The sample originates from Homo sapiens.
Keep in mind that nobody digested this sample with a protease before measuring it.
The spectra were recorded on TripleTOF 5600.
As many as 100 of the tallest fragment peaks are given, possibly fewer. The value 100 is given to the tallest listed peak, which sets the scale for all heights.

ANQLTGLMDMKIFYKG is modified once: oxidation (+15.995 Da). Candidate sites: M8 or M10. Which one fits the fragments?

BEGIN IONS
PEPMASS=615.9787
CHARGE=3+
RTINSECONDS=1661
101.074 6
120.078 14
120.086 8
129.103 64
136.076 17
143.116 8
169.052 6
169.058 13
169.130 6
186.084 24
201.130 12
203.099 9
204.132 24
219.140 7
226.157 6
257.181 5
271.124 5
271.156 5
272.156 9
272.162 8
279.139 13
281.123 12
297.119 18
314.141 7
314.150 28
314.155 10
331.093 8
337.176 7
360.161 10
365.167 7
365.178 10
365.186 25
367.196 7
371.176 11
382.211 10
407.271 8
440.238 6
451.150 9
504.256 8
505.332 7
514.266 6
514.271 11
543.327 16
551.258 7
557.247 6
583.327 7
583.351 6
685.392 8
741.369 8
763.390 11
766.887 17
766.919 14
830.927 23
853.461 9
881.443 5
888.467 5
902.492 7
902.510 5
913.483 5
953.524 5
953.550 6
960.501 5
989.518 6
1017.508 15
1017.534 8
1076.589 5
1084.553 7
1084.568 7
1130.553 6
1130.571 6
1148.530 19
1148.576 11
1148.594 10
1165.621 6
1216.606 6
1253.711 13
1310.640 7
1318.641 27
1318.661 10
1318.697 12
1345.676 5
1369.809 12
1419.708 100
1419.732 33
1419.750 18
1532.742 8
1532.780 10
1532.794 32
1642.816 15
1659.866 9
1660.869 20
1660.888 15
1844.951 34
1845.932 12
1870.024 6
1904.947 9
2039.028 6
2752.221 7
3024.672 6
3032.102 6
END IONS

The site that agrees with y7 at 902.492 and y8 at 1017.508 is M10 and not M8. The answer is M10, corresponding to ANQLTGLMDM[Oxidation]KIFYKG.

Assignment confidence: fairly confident, 90%
Ions assigned: imm. Q (101.074), imm. F (120.078), imm. Y (136.076), b2-NH3 (169.058), b2 (186.084), y2 (204.132), int LTG (272.162), b3-NH3 (297.119), b3 (314.150), int LMD (360.161), y3 (367.196), int DM[Oxidation]KI (504.256), y4 (514.266), y13++ (766.887), y14++ (830.927), y7 (902.492), y8 (1017.508), y9-CH4SO (1084.553), y9-H2O (1130.553), y9 (1148.530), y11 (1318.661), y12 (1419.708), y13 (1532.780), b14 (1642.816), y14 (1660.869), p (1845.932)